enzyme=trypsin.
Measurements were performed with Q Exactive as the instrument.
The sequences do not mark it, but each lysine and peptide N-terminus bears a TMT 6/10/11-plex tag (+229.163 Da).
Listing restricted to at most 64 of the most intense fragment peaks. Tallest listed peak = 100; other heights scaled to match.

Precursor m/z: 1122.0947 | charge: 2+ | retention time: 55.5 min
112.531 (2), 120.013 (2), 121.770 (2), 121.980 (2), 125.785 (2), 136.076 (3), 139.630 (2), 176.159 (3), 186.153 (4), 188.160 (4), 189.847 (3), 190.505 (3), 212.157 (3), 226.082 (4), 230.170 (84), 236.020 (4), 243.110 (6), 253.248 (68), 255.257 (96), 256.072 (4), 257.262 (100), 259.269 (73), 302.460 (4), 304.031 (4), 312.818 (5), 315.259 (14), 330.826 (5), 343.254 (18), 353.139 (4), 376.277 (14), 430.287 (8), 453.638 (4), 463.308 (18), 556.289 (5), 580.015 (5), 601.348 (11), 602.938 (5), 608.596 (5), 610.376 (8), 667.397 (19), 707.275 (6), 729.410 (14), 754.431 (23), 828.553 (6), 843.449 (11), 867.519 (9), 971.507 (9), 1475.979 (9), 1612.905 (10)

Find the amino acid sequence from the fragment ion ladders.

At charge 2+, a precursor m/z of 1122.0947 gives a neutral mass of 2242.175 Da.

Start at 19.018 (water plus a proton) and follow the y series from the C-terminus:
y1 376.277: +357.259 = K(+229.16)
y2 463.308: +87.031 = S
y3 610.376: +147.068 = F
y4 667.397: +57.021 = G
y5 754.431: +87.034 = S
y6 867.519: +113.088 = L/I
Step from the last y ion to MH+: 1375.66 = a gap, left open

We read the b series from the N-terminus, starting from a proton (1.007):
b1 343.254: +342.247 = L/I with the terminal +229.16
b2 430.287: +87.033 = S
b4 601.348: +171.061 = a gap (could be G + N, in either order)
b5 729.410: +128.062 = Q
b6 843.449: +114.039 = N
b7 971.507: +128.058 = Q

Across the two ladders, b 971.507 to the complement of y 867.519: 405.16 = a gap, left open

These steps get as far as LS[171.061]QNQ[405.16]LSGFSK, leaving the gaps open. Any L could be I.

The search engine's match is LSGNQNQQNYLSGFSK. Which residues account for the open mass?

- GN: calculated 171.064, observed 171.061
- QNY: calculated 405.165, observed 405.16
Total: 2242.175 Da calculated, 2242.175 Da from the precursor.

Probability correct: 99%
Explained peaks:
mz,ion
376.28,y1
463.31,y2
610.38,y3
667.40,y4
754.43,y5
867.52,y6
343.25,b1
430.29,b2
601.35,b4
729.41,b5
843.45,b6
971.51,b7
315.26,a1
136.08,imm. Y
230.17,intact tag